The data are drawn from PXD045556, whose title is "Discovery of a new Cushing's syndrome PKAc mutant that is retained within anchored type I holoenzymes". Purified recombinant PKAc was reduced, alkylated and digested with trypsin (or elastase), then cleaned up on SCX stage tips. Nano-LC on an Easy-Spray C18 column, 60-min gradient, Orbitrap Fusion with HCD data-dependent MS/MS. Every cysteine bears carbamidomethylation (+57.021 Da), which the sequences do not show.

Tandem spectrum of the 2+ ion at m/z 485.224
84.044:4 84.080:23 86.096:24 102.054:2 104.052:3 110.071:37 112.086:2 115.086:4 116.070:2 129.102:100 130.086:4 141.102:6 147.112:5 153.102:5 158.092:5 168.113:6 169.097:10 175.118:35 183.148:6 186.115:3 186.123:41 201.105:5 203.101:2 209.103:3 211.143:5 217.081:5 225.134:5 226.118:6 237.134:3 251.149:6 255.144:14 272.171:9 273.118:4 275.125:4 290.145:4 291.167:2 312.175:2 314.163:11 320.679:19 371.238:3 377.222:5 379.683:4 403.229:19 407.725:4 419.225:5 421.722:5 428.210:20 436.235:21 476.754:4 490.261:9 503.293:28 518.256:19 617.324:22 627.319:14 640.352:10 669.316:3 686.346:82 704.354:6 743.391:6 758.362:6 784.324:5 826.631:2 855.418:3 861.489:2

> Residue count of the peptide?
Residue count: 8.

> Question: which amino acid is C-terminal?
The residue is arginine (R).

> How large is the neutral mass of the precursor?
Using (m/z − 1.00728) × 2, the mass is 968.433 Da.

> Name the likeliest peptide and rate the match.
GKS[Phospho]VDIDR, probability 0.99

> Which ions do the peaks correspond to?
imm(K-17) (84.080); imm(L/I) (86.096); imm(R-17) (112.086); y1-17 (158.092); b2-18 (168.113); b2-17 (169.097); y1 (175.118); b2 (186.123); b3-98 (255.144); y2-17 (273.118); y2 (290.145); y3 (403.229); y7-98^2 (407.725); prec-98^2 (436.235); y4 (518.256); y5 (617.324); y6-98 (686.346); y6 (784.324)

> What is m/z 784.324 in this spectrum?
The ion y6 gives the peak at m/z 784.324; it corresponds to the last 6 residues (SVDIDR), charge 1+.

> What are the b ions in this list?
b2.

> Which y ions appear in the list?
y1, y2, y3, y4, y5 and y6.